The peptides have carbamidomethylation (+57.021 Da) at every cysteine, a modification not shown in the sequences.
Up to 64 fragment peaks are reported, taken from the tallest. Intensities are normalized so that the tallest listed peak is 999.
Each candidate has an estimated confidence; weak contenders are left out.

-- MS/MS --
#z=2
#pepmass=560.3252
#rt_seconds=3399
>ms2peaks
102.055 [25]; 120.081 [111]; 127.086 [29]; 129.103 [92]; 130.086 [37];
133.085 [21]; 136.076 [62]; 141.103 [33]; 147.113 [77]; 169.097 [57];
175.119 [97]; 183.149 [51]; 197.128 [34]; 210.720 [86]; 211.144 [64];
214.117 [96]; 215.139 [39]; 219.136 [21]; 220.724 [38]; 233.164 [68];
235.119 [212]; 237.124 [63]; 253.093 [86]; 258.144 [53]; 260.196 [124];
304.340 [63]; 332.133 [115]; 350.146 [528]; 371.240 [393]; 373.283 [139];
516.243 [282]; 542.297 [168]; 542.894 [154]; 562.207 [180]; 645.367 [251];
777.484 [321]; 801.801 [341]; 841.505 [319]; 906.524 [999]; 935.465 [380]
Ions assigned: y8 906.524 | y7 777.484 | y3 373.283 | y2 260.196 | immonium F 120.081 | b2 214.117 | y1-H2O 129.103 | y1 147.113 | GSL internal 258.144 | y1-NH3 130.086 | immonium E 102.055
Best hit: NVEGSLFILK
ID confidence: 99%
Alternatives: none in contention
Formula: C52H86N12O15; Calculated monoisotopic mass: 1118.6336 Da; Error: +2.0 ppm; Share of listed intensity explained: 33%; Bonds covered: 5 of 9; Protein match: WH1 domain-containing protein (CHLRE_07g339250v5, A0A2K3DKF3); Neutral mass: 1118.636 Da; Order not shown by the fragments: N1-V2, G4-F7

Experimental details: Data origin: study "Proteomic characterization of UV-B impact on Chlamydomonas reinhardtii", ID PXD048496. Derived from Chlamydomonas reinhardtii. Cells disrupted with glass beads; membrane-enriched pellet solubilized in SDS/Laemmli, stacked in NuPAGE gel, in-gel trypsin digestion; nanoLC-MS/MS on a C18 column with 120-min gradient, Q Exactive HF, label-free. Sample details: material: cells, membrane-enriched pellet; treatment: control (UV-B blocked); time: 16 h; medium: High Salt Medium. Digestion enzyme: trypsin. The spectra were recorded on Q Exactive HF.